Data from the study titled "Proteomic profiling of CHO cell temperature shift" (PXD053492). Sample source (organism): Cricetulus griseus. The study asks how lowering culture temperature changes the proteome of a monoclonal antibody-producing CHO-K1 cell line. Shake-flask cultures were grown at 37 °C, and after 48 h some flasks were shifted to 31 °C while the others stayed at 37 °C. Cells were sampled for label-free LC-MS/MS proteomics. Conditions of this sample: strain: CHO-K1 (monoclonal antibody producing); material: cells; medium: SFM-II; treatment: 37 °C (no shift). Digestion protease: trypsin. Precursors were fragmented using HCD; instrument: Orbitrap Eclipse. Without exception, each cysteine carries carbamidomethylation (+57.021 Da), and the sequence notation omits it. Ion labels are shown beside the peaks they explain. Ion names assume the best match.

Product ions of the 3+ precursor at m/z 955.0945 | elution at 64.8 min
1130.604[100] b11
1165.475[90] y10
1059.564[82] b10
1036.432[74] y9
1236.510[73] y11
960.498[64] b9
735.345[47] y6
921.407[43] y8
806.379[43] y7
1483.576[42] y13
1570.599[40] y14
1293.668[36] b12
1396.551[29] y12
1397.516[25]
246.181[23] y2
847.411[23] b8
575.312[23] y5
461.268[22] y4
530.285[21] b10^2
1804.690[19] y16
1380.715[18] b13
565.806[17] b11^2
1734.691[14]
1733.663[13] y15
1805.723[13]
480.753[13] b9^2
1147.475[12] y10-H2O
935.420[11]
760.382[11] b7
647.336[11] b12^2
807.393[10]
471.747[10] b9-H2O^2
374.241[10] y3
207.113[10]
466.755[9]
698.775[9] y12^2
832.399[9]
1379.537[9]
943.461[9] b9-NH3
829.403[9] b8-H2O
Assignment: KVSTTENSLVAYSSCAEDDACNSQVK - 99%
Mods: only the fixed ones
Elemental formula: C115H187N33O48S2
Calculated mass: 2862.2648 Da
Intensity explained: 90%
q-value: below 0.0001
From protein: LIM domain and actin binding 1 (Lima1, G3HX69)
Location: 324-349
Observed mass: 2862.262 Da
Order not fixed by the main ion series: K1-N7, V25-K26